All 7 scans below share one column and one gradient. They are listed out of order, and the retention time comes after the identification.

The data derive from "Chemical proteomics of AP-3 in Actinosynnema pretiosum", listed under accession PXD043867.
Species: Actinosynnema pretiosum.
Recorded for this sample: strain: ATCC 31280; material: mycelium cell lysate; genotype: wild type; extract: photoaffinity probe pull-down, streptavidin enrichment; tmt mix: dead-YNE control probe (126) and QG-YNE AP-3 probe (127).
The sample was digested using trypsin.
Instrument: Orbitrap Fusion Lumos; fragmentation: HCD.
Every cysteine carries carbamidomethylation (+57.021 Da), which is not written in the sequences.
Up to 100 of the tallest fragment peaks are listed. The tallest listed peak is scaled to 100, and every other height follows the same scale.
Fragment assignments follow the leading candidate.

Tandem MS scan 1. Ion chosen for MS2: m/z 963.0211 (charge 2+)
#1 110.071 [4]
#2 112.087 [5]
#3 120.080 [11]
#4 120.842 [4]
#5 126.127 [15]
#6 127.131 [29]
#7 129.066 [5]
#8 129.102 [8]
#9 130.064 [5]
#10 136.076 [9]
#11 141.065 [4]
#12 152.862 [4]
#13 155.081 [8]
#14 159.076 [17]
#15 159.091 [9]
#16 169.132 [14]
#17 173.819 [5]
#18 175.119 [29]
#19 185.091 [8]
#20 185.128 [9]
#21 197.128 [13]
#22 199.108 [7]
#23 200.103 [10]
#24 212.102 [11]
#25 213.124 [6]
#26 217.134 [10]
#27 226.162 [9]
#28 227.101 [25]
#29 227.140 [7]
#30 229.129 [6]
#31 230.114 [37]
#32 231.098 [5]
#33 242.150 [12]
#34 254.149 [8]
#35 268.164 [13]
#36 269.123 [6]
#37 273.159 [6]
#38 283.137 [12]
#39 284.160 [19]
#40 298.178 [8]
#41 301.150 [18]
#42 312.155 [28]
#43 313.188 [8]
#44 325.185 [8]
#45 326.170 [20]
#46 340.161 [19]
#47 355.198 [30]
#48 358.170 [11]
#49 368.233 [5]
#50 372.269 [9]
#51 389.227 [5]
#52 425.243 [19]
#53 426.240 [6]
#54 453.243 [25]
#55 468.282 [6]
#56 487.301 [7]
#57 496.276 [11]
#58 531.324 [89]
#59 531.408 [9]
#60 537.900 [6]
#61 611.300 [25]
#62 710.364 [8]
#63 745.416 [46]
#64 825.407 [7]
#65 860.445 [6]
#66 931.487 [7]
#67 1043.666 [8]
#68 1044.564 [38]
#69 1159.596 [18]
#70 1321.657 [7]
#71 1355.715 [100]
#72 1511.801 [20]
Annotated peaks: 112.087: immonium R-17, 129.066: int. GA, 141.065: b2-18, 159.076: b2, 169.132: int. VP-28, 175.119: y1, 185.128: int. AL, 197.128: int. VP, 200.103: int. GAA, 212.102: b3-18, 229.129: y2-17, 230.114: b3, 242.150: int. ALG, 254.149: int. GVP, 283.137: b4-18, 301.150: b4, 312.155: int. PVD, 313.188: int. GAAL, 453.243: b6-18, 496.276: int. PVDLA, 531.324: y5, 611.300: int. PVDLAD, 745.416: y7, 860.445: y8, 931.487: y9, 1044.564: y10, 1159.596: y11, 1355.715: y13, 1511.801: y15
Likeliest peptide: TGAALGVPVDLADVDATLAR (very strong)
RT (min): 51.7

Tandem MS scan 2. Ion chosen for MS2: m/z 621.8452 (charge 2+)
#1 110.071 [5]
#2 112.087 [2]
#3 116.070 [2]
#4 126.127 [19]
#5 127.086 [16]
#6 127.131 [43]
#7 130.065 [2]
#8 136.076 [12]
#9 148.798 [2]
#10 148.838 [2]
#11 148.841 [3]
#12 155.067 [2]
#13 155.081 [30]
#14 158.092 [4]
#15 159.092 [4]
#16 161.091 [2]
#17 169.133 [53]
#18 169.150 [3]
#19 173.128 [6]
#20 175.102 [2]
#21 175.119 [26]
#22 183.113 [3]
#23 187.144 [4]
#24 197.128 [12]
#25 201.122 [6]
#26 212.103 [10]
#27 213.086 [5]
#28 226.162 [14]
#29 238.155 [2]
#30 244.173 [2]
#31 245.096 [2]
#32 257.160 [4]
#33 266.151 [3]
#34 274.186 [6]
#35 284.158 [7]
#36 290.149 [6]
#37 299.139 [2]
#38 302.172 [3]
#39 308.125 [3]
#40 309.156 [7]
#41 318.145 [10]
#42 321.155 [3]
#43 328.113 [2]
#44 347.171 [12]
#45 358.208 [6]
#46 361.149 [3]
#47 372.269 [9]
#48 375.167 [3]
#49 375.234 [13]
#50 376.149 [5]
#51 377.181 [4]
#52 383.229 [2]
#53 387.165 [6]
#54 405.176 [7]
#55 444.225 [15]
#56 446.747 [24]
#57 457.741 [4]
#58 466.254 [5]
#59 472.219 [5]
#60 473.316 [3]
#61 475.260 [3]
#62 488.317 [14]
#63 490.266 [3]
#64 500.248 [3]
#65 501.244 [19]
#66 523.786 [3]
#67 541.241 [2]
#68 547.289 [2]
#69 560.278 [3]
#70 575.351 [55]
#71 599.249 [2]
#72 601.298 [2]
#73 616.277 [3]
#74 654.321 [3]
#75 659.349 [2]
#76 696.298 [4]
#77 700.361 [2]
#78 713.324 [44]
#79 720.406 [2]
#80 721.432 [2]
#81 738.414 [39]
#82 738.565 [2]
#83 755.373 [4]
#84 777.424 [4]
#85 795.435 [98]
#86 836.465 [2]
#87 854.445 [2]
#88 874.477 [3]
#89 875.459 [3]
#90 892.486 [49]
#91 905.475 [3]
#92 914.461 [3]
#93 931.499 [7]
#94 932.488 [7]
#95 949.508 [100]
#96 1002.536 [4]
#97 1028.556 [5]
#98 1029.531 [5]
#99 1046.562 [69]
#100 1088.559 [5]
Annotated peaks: 112.087: immonium R-17, 127.086: int. PG-28, 136.076: immonium Y, 155.081: int. PG, 158.092: y1-17, 169.133: a2, 173.128: int. SI-28, 175.119: y1, 183.113: int. SI-18, 197.128: b2, 201.122: int. SI, 212.103: int. GPG, 257.160: y2-17, 274.186: y2, 284.158: int. SIT-18, 302.172: int. SIT, 308.125: int. GYS, 309.156: int. PGPG, 318.145: int. PGY, 358.208: y3-17, 375.167: int. GPGY, 375.234: y3, 405.176: int. PGYS, 446.747: y8^2, 466.254: y9-18^2, 472.219: int. PGPGY, 475.260: y9^2, 488.317: y4, 523.786: y10^2, 575.351: y5, 720.406: y6-18, 738.414: y6, 755.373: b8, 777.424: y7-18, 795.435: y7, 874.477: y8-18, 875.459: y8-17, 892.486: y8, 931.499: y9-18, 932.488: y9-17, 949.508: y9, 1028.556: y10-18, 1029.531: y10-17, 1046.562: y10
Likeliest peptide: PVPGPGYSITVR (very strong)
RT (min): 31.0

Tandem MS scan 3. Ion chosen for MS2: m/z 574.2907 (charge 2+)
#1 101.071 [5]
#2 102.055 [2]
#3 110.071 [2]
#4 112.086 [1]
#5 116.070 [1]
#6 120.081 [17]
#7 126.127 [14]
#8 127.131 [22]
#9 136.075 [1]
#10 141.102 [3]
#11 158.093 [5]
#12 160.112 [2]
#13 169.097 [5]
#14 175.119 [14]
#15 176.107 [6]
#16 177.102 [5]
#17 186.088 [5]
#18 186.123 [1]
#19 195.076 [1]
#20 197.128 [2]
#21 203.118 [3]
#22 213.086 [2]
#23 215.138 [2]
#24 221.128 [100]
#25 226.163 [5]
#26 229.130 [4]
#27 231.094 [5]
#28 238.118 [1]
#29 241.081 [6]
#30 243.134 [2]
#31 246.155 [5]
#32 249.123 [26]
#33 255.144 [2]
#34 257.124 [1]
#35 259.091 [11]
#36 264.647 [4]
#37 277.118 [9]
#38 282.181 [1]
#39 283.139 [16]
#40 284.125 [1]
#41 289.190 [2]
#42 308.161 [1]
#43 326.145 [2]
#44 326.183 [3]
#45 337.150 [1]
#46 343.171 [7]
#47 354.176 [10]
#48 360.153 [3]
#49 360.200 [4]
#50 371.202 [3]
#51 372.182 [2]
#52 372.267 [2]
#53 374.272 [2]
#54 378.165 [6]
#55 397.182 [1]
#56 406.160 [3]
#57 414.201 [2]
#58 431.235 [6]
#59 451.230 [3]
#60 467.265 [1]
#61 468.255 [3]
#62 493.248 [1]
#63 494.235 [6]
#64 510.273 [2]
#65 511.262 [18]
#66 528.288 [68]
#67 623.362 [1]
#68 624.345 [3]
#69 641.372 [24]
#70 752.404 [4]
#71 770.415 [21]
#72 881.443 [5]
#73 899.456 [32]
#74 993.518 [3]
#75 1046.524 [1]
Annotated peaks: 102.055: immonium E, 112.086: immonium R-17, 120.081: immonium F, 141.102: int. PA-28, 158.093: y1-17, 169.097: int. PA, 175.119: y1, 186.088: int. AN, 215.138: int. EL-28, 221.128: a2, 229.130: y2-17, 241.081: int. EE-18, 243.134: int. EL, 246.155: y2, 249.123: b2, 257.124: int. ANA, 259.091: int. EE, 264.647: y5^2, 277.118: int. FE, 282.181: int. LPA, 283.139: int. PAN, 343.171: y3-17, 354.176: int. PANA, 360.153: b3-18, 360.200: y3, 378.165: b3, 406.160: int. FEE, 431.235: y4, 511.262: y5-17, 528.288: y5, 624.345: y6-17, 641.372: y6, 752.404: y7-18, 770.415: y7, 881.443: y8-18, 899.456: y8, 1046.524: y9
Likeliest peptide: TFEELPANAR (very strong)
RT (min): 25.6

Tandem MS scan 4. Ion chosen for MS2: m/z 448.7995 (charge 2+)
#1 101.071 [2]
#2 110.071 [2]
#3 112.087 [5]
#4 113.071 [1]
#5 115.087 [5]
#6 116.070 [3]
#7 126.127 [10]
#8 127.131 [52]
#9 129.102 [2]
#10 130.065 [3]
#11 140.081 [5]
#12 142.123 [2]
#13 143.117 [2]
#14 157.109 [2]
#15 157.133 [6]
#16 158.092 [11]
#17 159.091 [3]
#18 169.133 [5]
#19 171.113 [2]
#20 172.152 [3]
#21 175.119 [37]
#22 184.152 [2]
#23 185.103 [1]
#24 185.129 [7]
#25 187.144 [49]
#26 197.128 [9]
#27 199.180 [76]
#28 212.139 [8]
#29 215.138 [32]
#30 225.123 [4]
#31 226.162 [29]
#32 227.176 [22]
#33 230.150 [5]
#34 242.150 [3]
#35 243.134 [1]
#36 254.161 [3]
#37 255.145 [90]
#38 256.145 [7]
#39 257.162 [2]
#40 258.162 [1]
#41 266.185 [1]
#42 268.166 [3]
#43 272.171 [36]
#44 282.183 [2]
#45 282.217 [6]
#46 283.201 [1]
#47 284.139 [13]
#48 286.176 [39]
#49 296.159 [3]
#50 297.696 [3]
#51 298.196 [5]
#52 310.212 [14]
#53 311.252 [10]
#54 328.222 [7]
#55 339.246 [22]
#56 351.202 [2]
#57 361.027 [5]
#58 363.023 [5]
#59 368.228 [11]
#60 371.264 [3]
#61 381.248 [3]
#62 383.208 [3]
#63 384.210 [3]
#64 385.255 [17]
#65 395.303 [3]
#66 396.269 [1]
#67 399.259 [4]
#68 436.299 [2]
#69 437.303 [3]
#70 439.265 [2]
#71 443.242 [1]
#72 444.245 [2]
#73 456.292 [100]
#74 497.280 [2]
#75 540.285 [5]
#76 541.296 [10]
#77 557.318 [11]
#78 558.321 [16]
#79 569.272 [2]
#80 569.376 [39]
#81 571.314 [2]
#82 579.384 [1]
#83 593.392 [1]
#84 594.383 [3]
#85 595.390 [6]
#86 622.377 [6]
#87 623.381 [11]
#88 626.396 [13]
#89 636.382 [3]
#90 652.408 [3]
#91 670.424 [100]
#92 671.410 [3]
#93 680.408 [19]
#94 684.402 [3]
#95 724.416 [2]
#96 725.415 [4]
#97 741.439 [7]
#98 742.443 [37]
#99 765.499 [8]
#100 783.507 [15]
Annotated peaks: 112.087: immonium R-17, 157.109: y1-18, 157.133: int. IA-28, 158.092: y1-17, 175.119: y1, 185.129: int. IA, 187.144: int. LT-28, 197.128: int. LT-18, 199.180: a2, 215.138: int. LT, 227.176: b2, 254.161: y2-18, 255.145: y2-17, 268.166: int. TIA-18, 272.171: y2, 282.183: int. ALP, 286.176: int. TIA, 310.212: b3-18, 328.222: b3, 368.228: y3-17, 385.255: y3, 399.259: int. LTIA, 439.265: y4-17, 456.292: y4, 569.376: y5, 652.408: y6-18, 670.424: y6, 765.499: y7-18, 783.507: y7
Likeliest peptide: LLTIALPR (very strong)
RT (min): 39.5

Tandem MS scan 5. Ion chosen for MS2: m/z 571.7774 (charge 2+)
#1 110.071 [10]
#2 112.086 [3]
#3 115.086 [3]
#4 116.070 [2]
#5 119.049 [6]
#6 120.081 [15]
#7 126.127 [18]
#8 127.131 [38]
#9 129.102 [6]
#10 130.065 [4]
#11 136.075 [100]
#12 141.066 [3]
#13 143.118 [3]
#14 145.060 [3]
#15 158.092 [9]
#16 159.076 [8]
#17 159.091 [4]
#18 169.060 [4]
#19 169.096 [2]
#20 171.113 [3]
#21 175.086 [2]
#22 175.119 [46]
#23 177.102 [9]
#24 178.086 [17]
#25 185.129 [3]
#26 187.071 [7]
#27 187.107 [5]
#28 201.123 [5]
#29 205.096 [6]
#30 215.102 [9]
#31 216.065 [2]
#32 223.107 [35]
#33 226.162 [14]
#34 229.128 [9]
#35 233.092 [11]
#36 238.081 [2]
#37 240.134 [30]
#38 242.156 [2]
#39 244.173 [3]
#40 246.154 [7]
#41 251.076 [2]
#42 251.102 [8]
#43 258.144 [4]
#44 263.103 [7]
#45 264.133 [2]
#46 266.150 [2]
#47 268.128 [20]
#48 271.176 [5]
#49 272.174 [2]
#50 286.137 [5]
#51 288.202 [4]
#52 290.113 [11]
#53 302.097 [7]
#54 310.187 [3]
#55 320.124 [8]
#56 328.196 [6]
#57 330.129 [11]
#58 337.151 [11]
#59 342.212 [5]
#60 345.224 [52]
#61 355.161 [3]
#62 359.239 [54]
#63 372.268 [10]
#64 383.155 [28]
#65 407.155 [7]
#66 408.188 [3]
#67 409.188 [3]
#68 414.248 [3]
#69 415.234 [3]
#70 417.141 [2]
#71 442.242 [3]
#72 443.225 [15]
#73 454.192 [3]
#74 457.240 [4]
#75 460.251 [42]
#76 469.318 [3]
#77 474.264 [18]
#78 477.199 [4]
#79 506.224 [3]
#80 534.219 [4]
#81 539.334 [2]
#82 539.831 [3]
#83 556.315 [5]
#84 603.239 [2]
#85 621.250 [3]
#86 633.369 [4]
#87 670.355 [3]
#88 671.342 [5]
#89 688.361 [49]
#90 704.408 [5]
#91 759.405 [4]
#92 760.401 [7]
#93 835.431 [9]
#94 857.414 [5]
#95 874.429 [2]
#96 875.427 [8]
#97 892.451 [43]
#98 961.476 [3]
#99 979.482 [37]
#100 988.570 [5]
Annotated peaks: 112.086: immonium R-17, 120.081: immonium F, 136.075: immonium Y, 145.060: int. SG, 158.092: y1-17, 175.119: y1, 177.102: int. GF-28, 185.129: int. IA, 187.107: int. DV-28, 205.096: int. GF, 215.102: int. DV, 223.107: a2, 229.128: y2-17, 233.092: b2-18, 246.154: y2, 251.102: b2, 263.103: int. FD, 290.113: b3-18, 320.124: int. GFD, 330.129: int. DVD, 342.212: y3-17, 359.239: y3, 407.155: int. SGFD, 457.240: y4-17, 474.264: y4, 477.199: int. FDVD, 670.355: y6-18, 688.361: y6, 835.431: y7, 875.427: y8-17, 892.451: y8, 961.476: y9-18, 979.482: y9
Likeliest peptide: YSGFDVDIAR (very strong)
RT (min): 35.6

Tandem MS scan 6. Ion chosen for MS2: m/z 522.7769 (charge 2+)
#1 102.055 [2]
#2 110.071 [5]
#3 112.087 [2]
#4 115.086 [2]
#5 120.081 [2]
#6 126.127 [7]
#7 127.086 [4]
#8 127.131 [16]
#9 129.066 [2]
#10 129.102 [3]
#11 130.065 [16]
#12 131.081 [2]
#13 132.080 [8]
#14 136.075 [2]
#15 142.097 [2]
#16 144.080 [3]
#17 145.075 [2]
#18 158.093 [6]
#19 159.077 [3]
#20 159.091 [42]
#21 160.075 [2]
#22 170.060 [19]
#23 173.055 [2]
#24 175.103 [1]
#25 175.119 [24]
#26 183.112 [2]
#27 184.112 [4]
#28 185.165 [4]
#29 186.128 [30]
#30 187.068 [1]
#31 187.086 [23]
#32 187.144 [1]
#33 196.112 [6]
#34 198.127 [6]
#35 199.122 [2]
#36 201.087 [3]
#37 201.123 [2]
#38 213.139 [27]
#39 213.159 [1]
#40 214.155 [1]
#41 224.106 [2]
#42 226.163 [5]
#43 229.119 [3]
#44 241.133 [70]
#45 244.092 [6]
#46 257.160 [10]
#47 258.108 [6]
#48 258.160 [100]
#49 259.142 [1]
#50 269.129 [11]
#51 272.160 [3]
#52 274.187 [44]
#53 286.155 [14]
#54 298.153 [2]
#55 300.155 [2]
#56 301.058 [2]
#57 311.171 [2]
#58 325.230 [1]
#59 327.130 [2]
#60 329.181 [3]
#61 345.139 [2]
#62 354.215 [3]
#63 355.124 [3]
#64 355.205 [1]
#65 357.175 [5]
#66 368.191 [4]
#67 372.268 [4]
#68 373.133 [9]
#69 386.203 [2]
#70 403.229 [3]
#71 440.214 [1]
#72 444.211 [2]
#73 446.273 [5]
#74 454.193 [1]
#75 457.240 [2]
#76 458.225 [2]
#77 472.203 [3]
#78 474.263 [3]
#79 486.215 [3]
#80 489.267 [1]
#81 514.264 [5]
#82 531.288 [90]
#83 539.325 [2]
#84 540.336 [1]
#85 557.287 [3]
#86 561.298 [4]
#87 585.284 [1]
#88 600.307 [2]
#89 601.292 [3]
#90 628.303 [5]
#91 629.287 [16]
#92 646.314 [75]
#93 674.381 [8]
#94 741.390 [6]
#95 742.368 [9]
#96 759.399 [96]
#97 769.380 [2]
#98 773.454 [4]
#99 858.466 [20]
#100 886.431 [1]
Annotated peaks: 102.055: immonium E, 112.087: immonium R-17, 129.066: int. GA, 158.093: y1-17, 159.091: immonium W, 173.055: int. DG, 175.119: y1, 185.165: int. VL-28, 201.087: int. AE, 201.123: int. LD-28, 213.159: int. VL, 229.119: int. LD, 244.092: int. DGA, 257.160: y2-17, 258.108: int. GAE, 258.160: a2, 274.187: y2, 286.155: b2, 300.155: int. AEV, 357.175: int. LDGA, 373.133: int. DGAE, 386.203: y3-17, 403.229: y3, 457.240: y4-17, 474.263: y4, 514.264: b4, 531.288: y5, 628.303: y6-18, 629.287: y6-17, 646.314: y6, 741.390: y7-18, 742.368: y7-17, 759.399: y7, 858.466: y8
Likeliest peptide: WVLDGAEVR (very strong)
RT (min): 33.8

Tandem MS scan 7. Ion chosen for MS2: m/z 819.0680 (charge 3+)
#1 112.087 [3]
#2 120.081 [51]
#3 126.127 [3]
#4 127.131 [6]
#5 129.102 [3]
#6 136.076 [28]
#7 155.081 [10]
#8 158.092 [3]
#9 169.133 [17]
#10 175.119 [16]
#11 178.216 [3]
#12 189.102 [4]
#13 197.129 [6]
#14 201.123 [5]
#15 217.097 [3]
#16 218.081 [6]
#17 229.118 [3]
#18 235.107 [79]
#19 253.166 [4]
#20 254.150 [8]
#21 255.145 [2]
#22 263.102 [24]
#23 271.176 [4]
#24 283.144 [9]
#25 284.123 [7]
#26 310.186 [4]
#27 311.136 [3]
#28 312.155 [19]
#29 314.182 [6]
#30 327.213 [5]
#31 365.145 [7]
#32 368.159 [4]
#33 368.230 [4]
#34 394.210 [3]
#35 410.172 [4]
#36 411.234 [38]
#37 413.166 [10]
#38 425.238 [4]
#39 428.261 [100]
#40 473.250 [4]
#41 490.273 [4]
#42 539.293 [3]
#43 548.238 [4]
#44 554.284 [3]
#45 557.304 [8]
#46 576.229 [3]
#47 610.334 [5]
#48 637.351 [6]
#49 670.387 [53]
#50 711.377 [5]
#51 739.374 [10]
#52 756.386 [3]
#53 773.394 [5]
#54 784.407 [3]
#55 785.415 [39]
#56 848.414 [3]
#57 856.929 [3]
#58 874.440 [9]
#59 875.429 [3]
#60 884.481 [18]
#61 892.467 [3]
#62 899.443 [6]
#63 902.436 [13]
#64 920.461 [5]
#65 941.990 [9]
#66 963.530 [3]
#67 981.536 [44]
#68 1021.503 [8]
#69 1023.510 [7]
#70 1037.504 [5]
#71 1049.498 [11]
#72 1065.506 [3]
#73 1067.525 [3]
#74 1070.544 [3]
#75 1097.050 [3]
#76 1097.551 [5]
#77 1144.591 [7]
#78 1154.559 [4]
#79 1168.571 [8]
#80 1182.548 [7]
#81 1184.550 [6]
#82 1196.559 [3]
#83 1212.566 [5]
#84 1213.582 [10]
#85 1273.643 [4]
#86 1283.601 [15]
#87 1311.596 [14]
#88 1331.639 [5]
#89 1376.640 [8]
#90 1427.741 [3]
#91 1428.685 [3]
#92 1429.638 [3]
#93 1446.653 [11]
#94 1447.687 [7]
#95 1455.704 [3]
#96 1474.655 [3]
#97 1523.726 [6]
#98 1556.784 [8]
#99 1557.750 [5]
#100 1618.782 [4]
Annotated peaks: 112.087: immonium R-17, 120.081: immonium F, 136.076: immonium Y, 155.081: int. PG, 158.092: y1-17, 169.133: int. PV-28, 175.119: y1, 197.129: int. PV, 201.123: int. DL-28, 229.118: int. DL, 235.107: a2, 254.150: int. PGV, 263.102: b2, 283.144: int. FY-28, 284.123: int. PGE, 311.136: int. FY, 312.155: int. PVD, 314.182: y3-17, 327.213: int. GLR, 368.159: int. FYG, 410.172: b3, 411.234: y4-17, 413.166: int. PGEE, 425.238: int. PVDL, 428.261: y4, 490.273: int. YGLR, 539.293: y5-18, 554.284: int. PVDLE, 557.304: y5, 576.229: int. PGEEY, 670.387: y6, 785.415: y7, 848.414: y15-17^2, 856.929: y15^2, 884.481: y8, 899.443: b7, 941.990: y17^2, 963.530: y9-18, 981.536: y9, 1023.510: y18^2, 1097.050: y19^2, 1097.551: y19^2+i, 1144.591: y10, 1154.559: a10, 1182.548: b10, 1273.643: y11, 1283.601: a11, 1311.596: b11, 1474.655: b12
Likeliest peptide: DFFYGLRPGEEYPVDLEPGVR (very strong)
RT (min): 53.1